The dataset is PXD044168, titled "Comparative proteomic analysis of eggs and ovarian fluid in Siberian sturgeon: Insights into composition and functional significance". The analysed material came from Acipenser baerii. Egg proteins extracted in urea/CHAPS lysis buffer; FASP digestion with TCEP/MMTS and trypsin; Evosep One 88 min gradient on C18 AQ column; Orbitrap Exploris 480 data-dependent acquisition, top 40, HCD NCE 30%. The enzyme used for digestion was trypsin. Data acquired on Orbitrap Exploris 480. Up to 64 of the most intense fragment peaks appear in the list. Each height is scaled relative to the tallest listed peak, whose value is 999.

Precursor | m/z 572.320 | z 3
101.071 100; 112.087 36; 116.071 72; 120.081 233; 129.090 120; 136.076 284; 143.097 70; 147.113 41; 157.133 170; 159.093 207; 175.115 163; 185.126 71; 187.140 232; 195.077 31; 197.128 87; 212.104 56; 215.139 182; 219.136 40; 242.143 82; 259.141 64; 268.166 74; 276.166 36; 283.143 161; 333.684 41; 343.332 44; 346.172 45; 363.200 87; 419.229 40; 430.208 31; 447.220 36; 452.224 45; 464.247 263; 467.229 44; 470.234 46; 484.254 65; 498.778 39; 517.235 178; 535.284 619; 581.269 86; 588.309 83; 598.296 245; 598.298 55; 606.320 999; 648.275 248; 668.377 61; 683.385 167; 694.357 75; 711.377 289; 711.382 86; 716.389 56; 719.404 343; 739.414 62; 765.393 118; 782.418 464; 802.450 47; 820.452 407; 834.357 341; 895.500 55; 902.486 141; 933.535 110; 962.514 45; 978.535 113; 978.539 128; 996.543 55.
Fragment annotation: 101.07: immonium Q | 112.09: immonium R-17 | 195.08: b2-17 | 197.13: IT-18 internal | 212.10: b2 | 215.14: IT internal | 259.14: y2-17 | 276.17: y2 | 346.17: y3-17 | 363.20: y3 | 447.22: y4-17 | 452.22: b4-18 | 464.25: y4 | 470.23: b4 | 484.25: PSK[Carbamyl]Q internal | 498.78: b9^2 | 535.28: y5 | 581.27: b5-17 | 588.31: y6-18 | 598.30: b5 | 606.32: y6 | 668.38: PSK[Carbamyl]QIA internal | 683.39: a6 | 694.36: b6-17 | 711.38: b6 | 711.38: b14-18^2 | 719.40: y7 | 765.39: b7-17 | 782.42: b7 | 802.45: y8-18 | 820.45: y8 | 895.50: b8 | 933.54: y9 | 978.54: b9-18 | 996.54: b9
Rank 1: NPSK[Carbamyl]QIAITLAATSTR
ID confidence: 0.80
Close rivals: n/a
Measured neutral mass: 1713.938 Da